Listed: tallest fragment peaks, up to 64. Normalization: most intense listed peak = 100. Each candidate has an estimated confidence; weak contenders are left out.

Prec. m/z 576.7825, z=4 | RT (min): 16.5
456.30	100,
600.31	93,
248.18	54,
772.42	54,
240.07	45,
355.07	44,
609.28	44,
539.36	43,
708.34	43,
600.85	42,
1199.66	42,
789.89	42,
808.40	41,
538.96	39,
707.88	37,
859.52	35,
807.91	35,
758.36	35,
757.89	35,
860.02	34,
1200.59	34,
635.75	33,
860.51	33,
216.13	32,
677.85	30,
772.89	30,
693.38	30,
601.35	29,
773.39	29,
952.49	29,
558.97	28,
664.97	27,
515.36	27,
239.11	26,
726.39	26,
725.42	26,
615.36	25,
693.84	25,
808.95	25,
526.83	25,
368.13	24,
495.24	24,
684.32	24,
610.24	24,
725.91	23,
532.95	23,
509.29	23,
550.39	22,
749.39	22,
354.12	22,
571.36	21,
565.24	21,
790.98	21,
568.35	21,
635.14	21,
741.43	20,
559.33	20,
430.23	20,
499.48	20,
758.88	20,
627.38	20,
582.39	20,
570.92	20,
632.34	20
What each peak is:
239.11	b2-H2O
368.13	b3-NH3
430.23	y7++
456.30	y4
495.24	b4-H2O or y8++
558.97	y9++
609.28	b5-H2O
627.38	b5
632.34	y10++
708.34	b6-H2O
725.42	y12++
726.39	b6
789.89	y13++
859.52	y7
952.49	b8-H2O
Sequence: QQQQNVEDAM[+15.9949]KEM[+15.9949]QKPLAR (firm, 99%)
Molecular formula: C93H158N30O34S2 | Precursor mass error: +0.5 ppm | Backbone bonds with an ion: 7 of 18 | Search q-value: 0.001 | Protein: BUD13 homolog (BUD13, Q9BRD0) | Species: Homo sapiens

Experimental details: The sample material stems from Homo sapiens. Recorded for this sample: strain: HEK293A; material: cells; genotype: co-transfected NTD-RRP1B and CTD-PP1g split TurboID; treatment: biotin labeling; time: 4 h biotin labeling; extract: streptavidin affinity purification, on-bead digestion. enzyme=trypsin. Instrument and fragmentation method: LTQ Orbitrap, HCD. Fragment masses are of low resolution, good to about 0.5 m/z.